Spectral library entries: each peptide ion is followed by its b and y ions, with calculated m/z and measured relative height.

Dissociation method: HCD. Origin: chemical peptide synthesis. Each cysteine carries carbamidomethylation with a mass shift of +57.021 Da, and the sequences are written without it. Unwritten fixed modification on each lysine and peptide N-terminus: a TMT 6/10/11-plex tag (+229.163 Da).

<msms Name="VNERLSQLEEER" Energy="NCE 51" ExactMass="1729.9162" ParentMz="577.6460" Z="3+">
<mz>175.119 217.106 304.162 329.239 364.716 421.258 433.204 443.282 464.774 528.804 562.247 572.324 585.346 649.867 675.331 803.389 890.421 928.541 1003.505 1056.600</mz>
<rel_int>100.0 2.0 56.0 41.0 11.0 2.0 17.0 41.0 7.0 12.0 10.0 27.0 1.0 1.0 9.0 3.0 10.0 2.0 5.0 1.0</rel_int>
<annotation>"y1" "y3^2" "y2" "b1" "b4^2" "b5^2" "y3" "b2" "b6^2" "b7^2" "y4" "b3" "b8^2" "b9^2" "y5" "y6" "y7" "b6" "y8" "b7"</annotation>
</msms>

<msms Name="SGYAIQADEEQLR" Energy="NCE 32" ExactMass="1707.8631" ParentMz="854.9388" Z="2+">
<mz>175.119 288.203 317.202 374.224 416.262 537.287 545.304 608.324 674.347 721.408 789.374 849.467 860.411 920.504 988.469 1035.531 1101.553 1164.573 1172.591 1293.616 1335.654 1392.675 1421.675 1534.759</mz>
<rel_int>43.0 23.0 25.0 16.0 24.0 36.0 31.0 58.0 100.0 50.0 10.0 39.0 21.0 19.0 33.0 66.0 23.0 20.0 30.0 24.0 10.0 26.0 15.0 14.0</rel_int>
<annotation>"y1" "y2" "b1" "b2" "y3" "b3" "y4" "b4" "y5" "b5" "y6" "b6" "y7" "b7" "y8" "b8" "y9" "b9" "y10" "b10" "y11" "y12" "b11" "b12"</annotation>
</msms>

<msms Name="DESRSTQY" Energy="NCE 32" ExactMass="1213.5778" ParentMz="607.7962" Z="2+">
<mz>182.081 310.140 345.197 359.190 402.706 453.230 474.240 517.259 561.272 741.353 870.395 905.453 1033.511</mz>
<rel_int>21.0 12.0 56.0 30.0 20.0 25.0 52.0 80.0 15.0 78.0 100.0 9.0 6.0</rel_int>
<annotation>"y1" "y2" "b1" "b4^2" "b5^2" "b6^2" "b2" "b7^2" "b3" "y6" "y7" "b6" "b7"</annotation>
</msms>